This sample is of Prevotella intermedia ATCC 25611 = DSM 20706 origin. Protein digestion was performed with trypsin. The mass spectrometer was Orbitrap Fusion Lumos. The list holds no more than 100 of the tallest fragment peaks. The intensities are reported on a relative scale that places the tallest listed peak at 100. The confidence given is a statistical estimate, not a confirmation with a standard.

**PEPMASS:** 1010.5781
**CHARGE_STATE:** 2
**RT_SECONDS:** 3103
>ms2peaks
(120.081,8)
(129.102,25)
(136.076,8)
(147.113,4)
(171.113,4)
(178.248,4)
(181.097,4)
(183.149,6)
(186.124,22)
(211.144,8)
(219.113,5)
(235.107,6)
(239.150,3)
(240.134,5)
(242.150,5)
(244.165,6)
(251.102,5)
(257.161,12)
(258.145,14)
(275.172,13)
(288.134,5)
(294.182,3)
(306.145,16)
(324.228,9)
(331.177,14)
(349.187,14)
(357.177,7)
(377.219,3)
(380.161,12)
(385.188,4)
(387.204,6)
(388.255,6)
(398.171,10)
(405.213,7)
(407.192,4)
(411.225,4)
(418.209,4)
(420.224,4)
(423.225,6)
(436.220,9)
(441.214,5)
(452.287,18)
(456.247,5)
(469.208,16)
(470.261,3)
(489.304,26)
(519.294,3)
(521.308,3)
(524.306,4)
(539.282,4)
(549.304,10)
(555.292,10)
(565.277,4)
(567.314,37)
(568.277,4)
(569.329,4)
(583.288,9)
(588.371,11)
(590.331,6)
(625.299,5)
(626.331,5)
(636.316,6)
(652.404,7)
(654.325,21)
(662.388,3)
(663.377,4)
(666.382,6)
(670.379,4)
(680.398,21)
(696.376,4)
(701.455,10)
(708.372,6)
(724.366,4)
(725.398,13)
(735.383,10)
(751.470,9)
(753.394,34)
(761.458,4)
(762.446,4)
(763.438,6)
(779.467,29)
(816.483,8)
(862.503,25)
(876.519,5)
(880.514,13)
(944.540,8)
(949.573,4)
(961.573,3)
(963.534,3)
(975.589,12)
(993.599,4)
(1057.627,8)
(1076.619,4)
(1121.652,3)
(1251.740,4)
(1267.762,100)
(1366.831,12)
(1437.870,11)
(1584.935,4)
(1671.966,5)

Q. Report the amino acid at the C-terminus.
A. K, that is, lysine.

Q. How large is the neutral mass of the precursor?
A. By the relation M = (m/z − 1.00728) × 2, M is 2019.142 Da.

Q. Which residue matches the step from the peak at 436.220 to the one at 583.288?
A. A residue mass of 147.068, that of phenylalanine (F), matches the observed gap of 147.068.

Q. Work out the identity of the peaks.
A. 147.11 -> y1; 275.17 -> y2; 388.26 -> y3; 489.30 -> y4; 588.37 -> y5; 701.46 -> y6; 816.48 -> y7; 944.54 -> y8; 1057.63 -> y9; 1267.76 -> y11; 1366.83 -> y12; 1437.87 -> y13; 1584.94 -> y14; 1671.97 -> y15; 186.12 -> b2; 349.19 -> b3; 436.22 -> b4; 583.29 -> b5; 654.33 -> b6; 753.39 -> b7; 963.53 -> b9; 1076.62 -> b10; 129.10 -> y1-H2O; 257.16 -> y2-H2O; 258.15 -> y2-NH3; 331.18 -> b3-H2O; 418.21 -> b4-H2O; 565.28 -> b5-H2O; 636.32 -> b6-H2O; 735.38 -> b7-H2O; 555.29 -> a5; 626.33 -> a6; 725.40 -> a7; 171.11 -> internal AV; 183.15 -> internal PL-CO; 211.14 -> internal PL; 219.11 -> internal FA; 235.11 -> internal SF; 242.15 -> internal LQ; 251.10 -> internal YS; 288.13 -> internal SFA-H2O; 306.15 -> internal SFA; 324.23 -> internal PLL; 357.18 -> internal LQD; 380.16 -> internal YSF-H2O; 398.17 -> internal YSF; 405.21 -> internal SFAV; 452.29 -> internal PLLQ; 456.25 -> internal QDLV; 469.21 -> internal YSFA; 470.26 -> internal LLQD; 567.31 -> internal PLLQD; 680.40 -> internal PLLQDL; 120.08 -> immonium F; 136.08 -> immonium Y

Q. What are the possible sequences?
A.
1. GKYSFAVPLLQDLVTIQK, probability 0.99

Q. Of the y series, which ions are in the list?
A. y1, y2, y3, y4, y5, y6, y7, y8, y9, y11, y12, y13, y14 and y15.

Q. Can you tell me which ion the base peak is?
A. The m/z 1267.762 peak is y11, meaning the last 11 residues (PLLQDLVTIQK), charge 1+.

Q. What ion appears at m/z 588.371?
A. m/z 588.371 is labelled y5, which refers to the last 5 residues (VTIQK), charge 1+.